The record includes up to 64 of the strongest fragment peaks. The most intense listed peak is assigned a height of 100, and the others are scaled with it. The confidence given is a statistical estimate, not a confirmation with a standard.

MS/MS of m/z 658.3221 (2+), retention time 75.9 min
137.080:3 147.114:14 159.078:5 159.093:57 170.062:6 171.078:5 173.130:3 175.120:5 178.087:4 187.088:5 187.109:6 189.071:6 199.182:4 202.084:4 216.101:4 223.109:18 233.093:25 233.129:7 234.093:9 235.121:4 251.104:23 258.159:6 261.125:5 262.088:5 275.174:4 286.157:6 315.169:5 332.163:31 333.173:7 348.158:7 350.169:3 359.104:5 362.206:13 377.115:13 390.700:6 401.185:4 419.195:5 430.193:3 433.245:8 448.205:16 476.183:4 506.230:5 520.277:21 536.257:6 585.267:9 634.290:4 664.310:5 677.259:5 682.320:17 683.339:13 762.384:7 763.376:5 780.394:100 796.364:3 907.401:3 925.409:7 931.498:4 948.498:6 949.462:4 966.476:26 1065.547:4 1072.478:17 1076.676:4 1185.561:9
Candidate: YSVWPYSASQK (confidence 99%)
Modified residues: none; Molecular formula: C62H86N14O18; Calculated mass: 1314.6245 Da; Bond coverage: 9 of 10; Observed mass: 1314.630 Da; Cleavage: one end was not made by the enzyme; Order not shown by the fragments: Y1-S2
Fragment ions:
137.080 3 none
147.114 14 y1
159.078 5 int. SA
159.093 57 imm W
170.062 6 none
171.078 5 none
173.130 3 none
175.120 5 none
178.087 4 none
187.088 5 none
187.109 6 int. SV
189.071 6 none
199.182 4 none
202.084 4 none
216.101 4 int. SQ
223.109 18 a2
233.093 25 b2-H2O
233.129 7 int. PY-CO
234.093 9 none
235.121 4 none
251.104 23 b2
258.159 6 none
261.125 5 int. PY
262.088 5 none
275.174 4 y2
286.157 6 int. VW
315.169 5 none
332.163 31 b3-H2O
333.173 7 none
348.158 7 int. PYS
350.169 3 none
359.104 5 none
362.206 13 y3
377.115 13 none
390.700 6 y7^2
401.185 4 none
419.195 5 int. PYSA
430.193 3 none
433.245 8 y4
448.205 16 none
476.183 4 none
506.230 5 int. PYSAS
520.277 21 y5
536.257 6 b4
585.267 9 none
634.290 4 int. PYSASQ
664.310 5 none
677.259 5 none
682.320 17 none
683.339 13 y6
762.384 7 y7-H2O
763.376 5 none
780.394 100 y7
796.364 3 none
907.401 3 none
925.409 7 none
931.498 4 none
948.498 6 none
949.462 4 none
966.476 26 y8
1065.547 4 y9
1072.478 17 none
1076.676 4 none
1185.561 9 none

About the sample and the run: This one is from Bombyx mori. Recorded for this sample: material: whole animal; time: egg, freshly laid (white); stage: egg. Proteins were subjected to digestion with trypsin. Fragment spectra were generated by HCD and measured on Orbitrap Exploris 480.